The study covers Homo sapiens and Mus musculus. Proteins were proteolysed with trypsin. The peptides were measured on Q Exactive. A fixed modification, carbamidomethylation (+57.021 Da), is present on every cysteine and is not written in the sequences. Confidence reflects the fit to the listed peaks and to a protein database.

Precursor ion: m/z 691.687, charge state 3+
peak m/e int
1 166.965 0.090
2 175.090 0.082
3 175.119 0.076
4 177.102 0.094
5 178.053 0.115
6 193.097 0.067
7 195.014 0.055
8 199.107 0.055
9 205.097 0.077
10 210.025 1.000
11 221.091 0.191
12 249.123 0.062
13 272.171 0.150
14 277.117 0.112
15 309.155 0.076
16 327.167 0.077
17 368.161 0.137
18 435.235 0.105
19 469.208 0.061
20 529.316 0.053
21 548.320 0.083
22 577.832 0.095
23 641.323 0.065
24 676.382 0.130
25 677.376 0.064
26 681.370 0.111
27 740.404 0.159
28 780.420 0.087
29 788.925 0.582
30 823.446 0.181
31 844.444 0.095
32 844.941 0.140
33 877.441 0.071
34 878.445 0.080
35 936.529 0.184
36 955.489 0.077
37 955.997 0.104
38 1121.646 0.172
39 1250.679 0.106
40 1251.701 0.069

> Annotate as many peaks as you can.
175.119: y1
272.171: y2
435.235: y3
548.320: y4
676.382: y5
823.446: y6
936.529: y7
1121.646: y9
1250.679: y10
740.404: y12^2+
788.925: y13^2+
955.489: y16^2+
221.091: b2
368.161: b3
681.370: y11-17^2+
780.420: y13-17^2+
844.444: y14-18^2+
844.941: y14-17^2+
193.097: a2
177.102: internal GF-28
199.107: internal PT
205.097: internal GF
249.123: internal FE-28
277.117: internal FE
309.155: internal PTQ-18
327.167: internal PTQ
641.323: internal PTQEGK
955.997: y16^2+ isotope

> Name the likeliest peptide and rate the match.
YGFEPTQEGKLFQLYPR
Match confidence: 0.99

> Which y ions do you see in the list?
y1, y2, y3, y4, y5, y6, y7, y9, y10, y12, y13 and y16.

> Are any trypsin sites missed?
The enzyme failed to cut after K10, giving a count of 1.

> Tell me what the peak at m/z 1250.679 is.
mz=1250.679; ion=y10; description=the last 10 residues (EGKLFQLYPR), charge 1+